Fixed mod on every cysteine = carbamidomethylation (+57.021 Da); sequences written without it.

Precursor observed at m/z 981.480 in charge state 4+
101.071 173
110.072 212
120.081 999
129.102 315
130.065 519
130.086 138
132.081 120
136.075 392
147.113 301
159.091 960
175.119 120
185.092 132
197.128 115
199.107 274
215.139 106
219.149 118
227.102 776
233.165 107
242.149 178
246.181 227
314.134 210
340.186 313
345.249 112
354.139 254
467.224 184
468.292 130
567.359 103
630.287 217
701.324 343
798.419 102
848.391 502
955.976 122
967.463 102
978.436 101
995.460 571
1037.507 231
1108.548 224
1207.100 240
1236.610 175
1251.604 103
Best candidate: TDHLYAFFIQWSPEIYAEDTGEYTREPGFIVVK with an M+1 precursor (very likely, 90%)
Modified residues: none; Formula: C185H261N41O54; Protein: Oxidation resistance protein 1 (OXR1, Q8N573); Taxon: Homo sapiens; Neutral mass: 3921.891 Da (M+1 peak)
What each peak is:
- Q immonium, 101.071
- H immonium, 110.072
- F immonium, 120.081
- y1-H2O+, 129.102
- y1-NH3+, 130.086
- Y immonium, 136.075
- y1+, 147.113
- W immonium, 159.091
- internal SP, 185.092
- internal PE-CO, 199.107
- internal PE, 227.102
- internal IQ, 242.149
- y2+, 246.181
- internal SPE, 314.134
- internal PEI, 340.186
- y3+, 345.249
- b3+, 354.139
- b4+, 467.224
- b5+, 630.287
- b6+, 701.324
- y14++, 798.419
- b7+, 848.391
- y17++, 955.976
- a8+, 967.463
- b8+, 995.460
- y18++, 1037.507
- b9+, 1108.548
- y21++, 1207.100
- b10+, 1236.610

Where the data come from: The specimen is from Homo sapiens. Experimental condition: strain: ZR-75-1; material: cultured breast cancer cells; health: breast carcinoma cell line; method: label-free LC-MS/MS, Q Exactive. The digest was prepared with trypsin. Tandem mass spectra were obtained by HCD.